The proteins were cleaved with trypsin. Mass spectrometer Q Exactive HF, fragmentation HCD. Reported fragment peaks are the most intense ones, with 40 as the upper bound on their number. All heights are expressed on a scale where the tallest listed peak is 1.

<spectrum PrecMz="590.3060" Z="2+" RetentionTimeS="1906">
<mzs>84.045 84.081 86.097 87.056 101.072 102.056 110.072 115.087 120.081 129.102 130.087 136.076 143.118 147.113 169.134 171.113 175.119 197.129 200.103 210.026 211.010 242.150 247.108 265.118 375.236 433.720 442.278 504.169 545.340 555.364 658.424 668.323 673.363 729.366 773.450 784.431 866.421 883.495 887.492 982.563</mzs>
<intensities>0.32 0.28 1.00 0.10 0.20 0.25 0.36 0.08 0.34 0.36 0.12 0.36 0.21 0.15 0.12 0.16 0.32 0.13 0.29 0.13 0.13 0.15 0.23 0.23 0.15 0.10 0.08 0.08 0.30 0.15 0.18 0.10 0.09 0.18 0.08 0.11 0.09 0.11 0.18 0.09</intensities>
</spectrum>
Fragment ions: 175.119 (y1 +R), 375.236 (y3 +TV), 545.340 (y5 +GI), 658.424 (y6 +L), 773.450 (y7 +D), 887.492 (y8 +N), 504.169 (b4-H2O), 102.056 (a1), 265.118 (a2), 84.045 (immonium E-H2O), 86.097 (immonium L/I), 87.056 (immonium N), 136.076 (immonium Y)
Matches:
#1 EYNDLGITVR	very high, 99%
Modifications: none | Formula: C51H82N14O18 | Precursor mass error: +3.6 ppm | Cleavages seen: 6 of 9 | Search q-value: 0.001